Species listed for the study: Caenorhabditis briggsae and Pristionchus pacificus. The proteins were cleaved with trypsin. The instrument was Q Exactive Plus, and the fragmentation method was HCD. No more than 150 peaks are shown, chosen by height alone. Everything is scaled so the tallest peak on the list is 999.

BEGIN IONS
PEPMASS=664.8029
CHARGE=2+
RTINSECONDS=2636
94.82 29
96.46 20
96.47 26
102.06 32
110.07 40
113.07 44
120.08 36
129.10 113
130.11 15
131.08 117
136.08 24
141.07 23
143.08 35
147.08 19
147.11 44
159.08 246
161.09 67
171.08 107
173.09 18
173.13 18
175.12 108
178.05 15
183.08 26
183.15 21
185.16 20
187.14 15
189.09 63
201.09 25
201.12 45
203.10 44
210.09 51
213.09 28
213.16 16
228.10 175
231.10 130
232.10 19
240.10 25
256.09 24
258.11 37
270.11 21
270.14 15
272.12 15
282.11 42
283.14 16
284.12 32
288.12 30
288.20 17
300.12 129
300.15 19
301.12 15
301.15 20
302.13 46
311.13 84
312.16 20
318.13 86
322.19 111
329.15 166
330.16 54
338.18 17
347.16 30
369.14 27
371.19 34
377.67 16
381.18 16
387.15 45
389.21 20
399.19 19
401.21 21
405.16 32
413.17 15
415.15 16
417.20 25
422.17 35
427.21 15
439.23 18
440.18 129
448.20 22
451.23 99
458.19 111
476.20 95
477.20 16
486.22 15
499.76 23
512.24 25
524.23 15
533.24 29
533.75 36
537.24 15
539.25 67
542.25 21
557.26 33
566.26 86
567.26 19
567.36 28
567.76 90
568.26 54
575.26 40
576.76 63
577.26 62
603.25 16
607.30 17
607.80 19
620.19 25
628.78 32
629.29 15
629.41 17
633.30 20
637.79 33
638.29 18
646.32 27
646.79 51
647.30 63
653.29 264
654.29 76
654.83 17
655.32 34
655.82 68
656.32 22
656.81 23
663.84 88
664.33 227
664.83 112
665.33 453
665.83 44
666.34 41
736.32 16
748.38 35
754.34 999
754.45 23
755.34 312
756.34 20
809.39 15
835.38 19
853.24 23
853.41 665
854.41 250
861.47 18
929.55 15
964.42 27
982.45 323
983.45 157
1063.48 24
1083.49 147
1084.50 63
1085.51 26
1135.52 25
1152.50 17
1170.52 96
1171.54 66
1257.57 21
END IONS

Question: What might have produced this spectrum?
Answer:
1. ASSTEVTSDEFR (confidence 99%)

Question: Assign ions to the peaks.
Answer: 102.06 = E immonium; 120.08 = F immonium; 131.08 = a2+; 141.07 = b2-H2O+; 159.08 = b2+; 161.09 = internal ST-CO; 171.08 = internal ST-H2O; 173.13 = internal VT-CO; 175.12 = y1+; 189.09 = internal ST; 201.12 = internal VT; 203.10 = internal TE-CO; 213.09 = internal TE-H2O; 228.10 = b3-H2O+; 231.10 = internal TE; 232.10 = internal TE 13C; 300.12 = internal STE-H2O; 301.12 = internal STE-H2O 13C; 312.16 = internal TEV-H2O; 318.13 = internal STE; 322.19 = y2+; 329.15 = b4-H2O+; 330.16 = internal TEV; 347.16 = b4+; 377.67 = y6++; 405.16 = internal SSTE; 417.20 = internal STEV; 427.21 = y7++; 448.20 = a5+; 451.23 = y3+; 458.19 = b5-H2O+; 476.20 = b5+; 477.20 = b5+ 13C; 533.24 = y9-H2O++; 533.75 = y9-H2O++ 13C; 542.25 = y9++; 557.26 = b6-H2O+; 566.26 = y4+; 567.26 = y4+ 13C; 575.26 = b6+; 576.76 = y10-H2O++; 577.26 = y10-H2O++ 13C; 653.29 = y5+; 654.29 = y5+ 13C; 736.32 = y6-H2O+; 754.34 = y6+; 755.34 = y6+ 13C; 853.41 = y7+; 854.41 = y7+ 13C; 982.45 = y8+; 983.45 = y8+ 13C; 1083.49 = y9+; 1084.50 = y9+ 13C; 1170.52 = y10+; 1257.57 = y11+